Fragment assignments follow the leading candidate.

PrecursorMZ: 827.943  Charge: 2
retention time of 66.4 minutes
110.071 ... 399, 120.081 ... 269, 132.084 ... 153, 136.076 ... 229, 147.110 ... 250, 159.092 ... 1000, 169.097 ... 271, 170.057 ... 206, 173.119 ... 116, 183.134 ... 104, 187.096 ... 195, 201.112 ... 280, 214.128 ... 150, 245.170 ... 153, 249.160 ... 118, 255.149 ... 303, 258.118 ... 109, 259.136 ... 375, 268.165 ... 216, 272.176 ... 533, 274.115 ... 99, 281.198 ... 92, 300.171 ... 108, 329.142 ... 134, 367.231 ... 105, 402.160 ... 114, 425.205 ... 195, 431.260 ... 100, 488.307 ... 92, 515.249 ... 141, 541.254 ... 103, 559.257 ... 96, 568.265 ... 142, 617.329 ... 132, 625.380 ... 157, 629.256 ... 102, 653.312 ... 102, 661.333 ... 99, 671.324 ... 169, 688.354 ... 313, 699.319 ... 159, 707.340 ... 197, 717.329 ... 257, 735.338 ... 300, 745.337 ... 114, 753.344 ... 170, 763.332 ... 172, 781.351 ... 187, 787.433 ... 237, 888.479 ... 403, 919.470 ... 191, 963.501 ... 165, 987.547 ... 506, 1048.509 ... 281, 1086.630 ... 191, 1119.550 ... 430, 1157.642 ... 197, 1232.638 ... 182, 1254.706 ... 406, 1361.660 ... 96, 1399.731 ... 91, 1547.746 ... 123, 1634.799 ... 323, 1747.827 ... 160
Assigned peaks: 147.110 -> y1, 431.260 -> y4, 617.329 -> y6, 688.354 -> y7, 787.433 -> y8, 888.479 -> y9, 987.547 -> y10, 1086.630 -> y11, 1157.642 -> y12, 1254.706 -> y13, 671.324 -> y7-17, 268.165 -> int PAV, 367.231 -> int PAVV, 159.092 -> Imm-W
Peptide matches:
* VDWPAVVTVAADLGNK, 0.99
PTMs: none
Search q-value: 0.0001
Stretches of unproven order: V1-W3, A11-D12, L13-N15

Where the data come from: Digestion enzyme: trypsin.